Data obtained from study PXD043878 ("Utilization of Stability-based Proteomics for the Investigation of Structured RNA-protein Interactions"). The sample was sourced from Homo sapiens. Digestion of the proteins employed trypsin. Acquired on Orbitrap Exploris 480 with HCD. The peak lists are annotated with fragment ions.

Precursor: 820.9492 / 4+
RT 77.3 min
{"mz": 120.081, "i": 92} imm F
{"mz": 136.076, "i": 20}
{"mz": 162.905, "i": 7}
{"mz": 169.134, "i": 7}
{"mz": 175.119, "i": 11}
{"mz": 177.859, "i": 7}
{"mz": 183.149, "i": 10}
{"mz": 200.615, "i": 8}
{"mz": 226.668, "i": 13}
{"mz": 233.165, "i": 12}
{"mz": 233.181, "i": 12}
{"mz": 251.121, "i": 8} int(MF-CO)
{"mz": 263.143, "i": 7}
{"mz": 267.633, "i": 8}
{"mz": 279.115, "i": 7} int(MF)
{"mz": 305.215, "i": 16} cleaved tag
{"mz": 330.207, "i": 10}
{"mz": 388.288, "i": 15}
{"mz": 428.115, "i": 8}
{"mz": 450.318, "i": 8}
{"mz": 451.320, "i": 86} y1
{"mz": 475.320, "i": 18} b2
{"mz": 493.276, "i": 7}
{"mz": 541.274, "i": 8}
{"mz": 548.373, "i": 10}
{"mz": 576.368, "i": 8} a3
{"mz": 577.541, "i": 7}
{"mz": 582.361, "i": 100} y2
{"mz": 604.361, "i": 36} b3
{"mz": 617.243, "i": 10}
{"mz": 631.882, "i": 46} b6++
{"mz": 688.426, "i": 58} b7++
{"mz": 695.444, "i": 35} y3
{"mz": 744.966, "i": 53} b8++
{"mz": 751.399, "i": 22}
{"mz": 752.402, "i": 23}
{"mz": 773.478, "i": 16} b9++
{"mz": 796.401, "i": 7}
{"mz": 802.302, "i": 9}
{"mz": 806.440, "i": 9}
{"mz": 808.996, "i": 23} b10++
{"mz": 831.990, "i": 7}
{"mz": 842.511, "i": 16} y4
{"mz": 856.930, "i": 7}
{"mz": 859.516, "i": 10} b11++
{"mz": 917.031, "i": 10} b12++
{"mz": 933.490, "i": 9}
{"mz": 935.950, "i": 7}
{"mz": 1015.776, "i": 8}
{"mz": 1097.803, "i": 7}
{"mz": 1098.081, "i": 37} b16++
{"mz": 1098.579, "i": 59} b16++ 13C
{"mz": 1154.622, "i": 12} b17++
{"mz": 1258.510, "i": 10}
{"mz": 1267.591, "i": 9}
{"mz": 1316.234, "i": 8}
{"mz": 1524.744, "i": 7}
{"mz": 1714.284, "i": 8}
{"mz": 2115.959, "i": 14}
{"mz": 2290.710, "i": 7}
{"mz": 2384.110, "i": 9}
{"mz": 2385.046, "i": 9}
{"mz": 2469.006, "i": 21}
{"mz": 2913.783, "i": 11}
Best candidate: (+304.21)-GLEPEK(+304.21)IIGATDSCGDLMFLMK(+304.21)
Conf.: 0.99
Theoretical neutral mass: 3279.7739 Da
Matched intensity: 63%
Cleavages seen: 15 of 21
Source protein: Chromobox protein homolog 5 (CBX5, P45973)
Protein positions: 120-141
Protein's organism: Homo sapiens
Neutral mass: 3279.768 Da